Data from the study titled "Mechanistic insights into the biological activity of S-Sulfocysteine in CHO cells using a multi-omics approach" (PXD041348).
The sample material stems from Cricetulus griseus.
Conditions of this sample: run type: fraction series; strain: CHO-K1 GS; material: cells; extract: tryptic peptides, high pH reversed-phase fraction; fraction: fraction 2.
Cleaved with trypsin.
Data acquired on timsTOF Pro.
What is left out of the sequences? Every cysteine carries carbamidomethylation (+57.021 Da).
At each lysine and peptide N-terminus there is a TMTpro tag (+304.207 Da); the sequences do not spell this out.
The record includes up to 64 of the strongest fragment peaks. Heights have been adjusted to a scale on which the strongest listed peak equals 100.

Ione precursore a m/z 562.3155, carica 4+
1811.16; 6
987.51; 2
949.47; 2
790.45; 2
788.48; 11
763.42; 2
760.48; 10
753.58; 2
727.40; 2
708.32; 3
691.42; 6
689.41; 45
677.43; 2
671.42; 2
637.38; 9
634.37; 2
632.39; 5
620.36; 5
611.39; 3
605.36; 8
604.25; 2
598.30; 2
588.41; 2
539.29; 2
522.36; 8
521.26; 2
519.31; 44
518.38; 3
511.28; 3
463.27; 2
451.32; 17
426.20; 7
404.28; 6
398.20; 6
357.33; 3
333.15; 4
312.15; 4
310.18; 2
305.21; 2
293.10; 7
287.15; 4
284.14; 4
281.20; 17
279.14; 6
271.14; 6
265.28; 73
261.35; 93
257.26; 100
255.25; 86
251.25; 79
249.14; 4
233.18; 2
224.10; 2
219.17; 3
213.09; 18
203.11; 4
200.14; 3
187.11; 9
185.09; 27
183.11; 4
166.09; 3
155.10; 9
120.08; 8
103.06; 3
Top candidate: VDIGVPDVNIEGPDAK
How sure: almost certain
Modifications: only the fixed ones
Precursor mass error: -5.4 ppm
Share of listed intensity explained: 20%
Backbone bonds with an ion: 8 of 15
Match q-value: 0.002
Organism: Cricetulus griseus
Residues the ladder does not order: P6-P13
Ion assignments:
1811.16; 6 unknown
987.51; 2 unknown
949.47; 2 unknown
790.45; 2 unknown
788.48; 11 b_5
763.42; 2 unknown
760.48; 10 a_5
753.58; 2 unknown
727.40; 2 unknown
708.32; 3 unknown
691.42; 6 unknown
689.41; 45 b_4
677.43; 2 unknown
671.42; 2 unknown
637.38; 9 y_3
634.37; 2 unknown
632.39; 5 b_3
620.36; 5 y_3-NH3
611.39; 3 unknown
605.36; 8 unknown
604.25; 2 unknown
598.30; 2 unknown
588.41; 2 unknown
539.29; 2 unknown
522.36; 8 y_2
521.26; 2 unknown
519.31; 44 b_2
518.38; 3 unknown
511.28; 3 unknown
463.27; 2 unknown
451.32; 17 y_1
426.20; 7 unknown
404.28; 6 b_1
398.20; 6 unknown
357.33; 3 unknown
333.15; 4 unknown
312.15; 4 unknown
310.18; 2 unknown
305.21; 2 tag ion
293.10; 7 unknown
287.15; 4 unknown
284.14; 4 unknown
281.20; 17 unknown
279.14; 6 unknown
271.14; 6 unknown
265.28; 73 unknown
261.35; 93 unknown
257.26; 100 unknown
255.25; 86 unknown
251.25; 79 unknown
249.14; 4 unknown
233.18; 2 unknown
224.10; 2 unknown
219.17; 3 unknown
213.09; 18 unknown
203.11; 4 unknown
200.14; 3 unknown
187.11; 9 unknown
185.09; 27 unknown
183.11; 4 unknown
166.09; 3 unknown
155.10; 9 unknown
120.08; 8 unknown
103.06; 3 unknown